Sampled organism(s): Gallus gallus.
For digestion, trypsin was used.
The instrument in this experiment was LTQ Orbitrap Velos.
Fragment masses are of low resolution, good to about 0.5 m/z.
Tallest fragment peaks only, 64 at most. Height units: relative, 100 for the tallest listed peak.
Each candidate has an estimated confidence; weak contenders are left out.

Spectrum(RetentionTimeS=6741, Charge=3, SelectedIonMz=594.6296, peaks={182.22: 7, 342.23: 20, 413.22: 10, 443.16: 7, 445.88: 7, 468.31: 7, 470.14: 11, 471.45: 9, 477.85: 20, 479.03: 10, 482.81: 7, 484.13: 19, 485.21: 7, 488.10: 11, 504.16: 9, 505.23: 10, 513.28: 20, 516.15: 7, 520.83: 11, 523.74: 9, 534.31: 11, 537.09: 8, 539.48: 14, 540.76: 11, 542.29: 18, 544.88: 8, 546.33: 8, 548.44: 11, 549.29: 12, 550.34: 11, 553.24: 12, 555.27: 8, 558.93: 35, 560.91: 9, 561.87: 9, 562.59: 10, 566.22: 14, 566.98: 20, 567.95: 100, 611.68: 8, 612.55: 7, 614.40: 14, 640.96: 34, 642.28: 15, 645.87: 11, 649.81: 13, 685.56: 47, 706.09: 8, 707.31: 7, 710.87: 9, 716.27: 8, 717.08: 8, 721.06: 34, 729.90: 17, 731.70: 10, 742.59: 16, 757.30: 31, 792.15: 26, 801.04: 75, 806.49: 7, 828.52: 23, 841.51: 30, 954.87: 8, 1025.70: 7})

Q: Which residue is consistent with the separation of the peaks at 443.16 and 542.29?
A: Between the peaks lies a gap of 99.13, matching valine (V), for which the residue mass is 99.07.

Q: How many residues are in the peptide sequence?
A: 18 residues.

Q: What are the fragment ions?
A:
182.22  y1
342.23  y2
413.22  y3
443.16  b5
477.85  b10^2+
484.13  y4
485.21  y4 isotope
513.28  b11^2+
542.29  b6
555.27  y5
614.40  b13^2+
640.96  b14-H2O^2+
642.28  y6
649.81  b14^2+
685.56  b15^2+
721.06  b16^2+
742.59  b8
757.30  y7
792.15  b17-H2O^2+
801.04  b17^2+
828.52  y8
841.51  b9
1025.70  b11

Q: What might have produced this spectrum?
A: ASAVNVSLVLADSAAAC[Carbamidomethyl]Y, firm

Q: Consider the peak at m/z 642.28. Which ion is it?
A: For m/z 642.28, the assignment is y6: the last 6 residues (SAAACY), charge 1+.

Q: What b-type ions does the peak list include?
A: b5, b6, b8, b9, b10, b11, b13, b14, b15, b16 and b17.

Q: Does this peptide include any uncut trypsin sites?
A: Zero missed sites.

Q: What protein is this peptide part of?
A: Ig mu chain C region (P01875), residues 429 to 446.